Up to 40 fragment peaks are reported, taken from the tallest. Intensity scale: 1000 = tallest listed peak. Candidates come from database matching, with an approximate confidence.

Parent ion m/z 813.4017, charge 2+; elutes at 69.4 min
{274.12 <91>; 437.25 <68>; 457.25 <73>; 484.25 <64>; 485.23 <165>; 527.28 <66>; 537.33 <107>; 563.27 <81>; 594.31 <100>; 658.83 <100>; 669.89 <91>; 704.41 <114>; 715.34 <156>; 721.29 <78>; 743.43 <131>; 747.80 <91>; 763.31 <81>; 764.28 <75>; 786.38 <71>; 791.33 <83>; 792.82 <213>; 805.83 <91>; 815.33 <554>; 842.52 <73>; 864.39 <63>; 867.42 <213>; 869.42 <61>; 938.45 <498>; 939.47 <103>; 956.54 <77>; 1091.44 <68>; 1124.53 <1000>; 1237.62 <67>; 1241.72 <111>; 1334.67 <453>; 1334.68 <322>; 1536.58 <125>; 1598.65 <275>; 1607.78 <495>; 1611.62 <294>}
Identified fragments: 437.25 [y3], 867.42 [y7], 938.45 [y8], 1124.53 [y9], 1237.62 [y10], 1334.67 [y11], 658.83 [y11-H2O++], 274.12 [b2-H2O], 484.25 [b4-H2O]
Matches:
1. QYPIWASEDVYVR: 99%
Modified residues: none; Molecular formula: C76H108N18O22; Matched intensity: 36%; Observed mass: 1624.789 Da

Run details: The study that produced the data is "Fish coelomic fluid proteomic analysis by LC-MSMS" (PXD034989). Digestion protease: trypsin. Instrument used: timsTOF Pro.